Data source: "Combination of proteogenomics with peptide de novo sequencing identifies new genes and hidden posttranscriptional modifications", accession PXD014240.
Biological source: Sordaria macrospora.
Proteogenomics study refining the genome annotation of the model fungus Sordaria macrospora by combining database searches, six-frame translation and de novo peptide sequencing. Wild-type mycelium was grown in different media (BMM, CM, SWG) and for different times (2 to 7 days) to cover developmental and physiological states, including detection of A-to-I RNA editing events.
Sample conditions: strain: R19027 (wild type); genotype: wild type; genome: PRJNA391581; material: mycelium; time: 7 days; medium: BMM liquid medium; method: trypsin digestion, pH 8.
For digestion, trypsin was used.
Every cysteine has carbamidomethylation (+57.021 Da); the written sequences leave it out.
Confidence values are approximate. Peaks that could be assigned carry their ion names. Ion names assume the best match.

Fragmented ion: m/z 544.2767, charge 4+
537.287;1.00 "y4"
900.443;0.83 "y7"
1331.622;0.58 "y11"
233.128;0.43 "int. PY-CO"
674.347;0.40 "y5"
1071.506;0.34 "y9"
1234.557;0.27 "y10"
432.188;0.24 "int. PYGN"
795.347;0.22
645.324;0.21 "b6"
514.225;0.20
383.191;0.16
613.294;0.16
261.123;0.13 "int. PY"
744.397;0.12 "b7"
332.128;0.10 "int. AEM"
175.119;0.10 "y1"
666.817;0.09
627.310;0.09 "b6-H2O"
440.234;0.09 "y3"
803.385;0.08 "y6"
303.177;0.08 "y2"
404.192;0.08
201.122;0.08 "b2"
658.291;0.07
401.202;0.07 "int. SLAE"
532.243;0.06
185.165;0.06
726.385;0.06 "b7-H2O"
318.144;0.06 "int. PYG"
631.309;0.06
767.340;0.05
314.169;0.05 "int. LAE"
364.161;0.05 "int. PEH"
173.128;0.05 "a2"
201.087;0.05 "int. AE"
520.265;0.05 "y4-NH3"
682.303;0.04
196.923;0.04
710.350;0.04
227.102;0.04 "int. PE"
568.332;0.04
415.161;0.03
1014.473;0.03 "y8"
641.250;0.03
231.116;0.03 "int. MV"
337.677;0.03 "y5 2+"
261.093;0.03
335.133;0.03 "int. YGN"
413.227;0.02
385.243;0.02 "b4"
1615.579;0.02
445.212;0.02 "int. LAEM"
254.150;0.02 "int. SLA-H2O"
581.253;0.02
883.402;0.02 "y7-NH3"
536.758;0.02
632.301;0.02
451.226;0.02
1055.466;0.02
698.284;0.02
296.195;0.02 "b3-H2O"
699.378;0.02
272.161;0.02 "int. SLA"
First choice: LSLAEMVVPYGNPEHPHQR
Estimated confidence: 0.99
Modified residues: none; Formula: C96H148N28O28S; Calculated mass: 2173.0739 Da; Error: +1.8 ppm; Bond coverage: 15 of 18; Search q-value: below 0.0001; From protein: Amine oxidase (SMACR_00731, A0A8S9A3S4); Protein's organism: Sordaria macrospora; Neutral mass: 2173.078 Da; Order taken from the database: L1-S2, L3-A4, E5-M6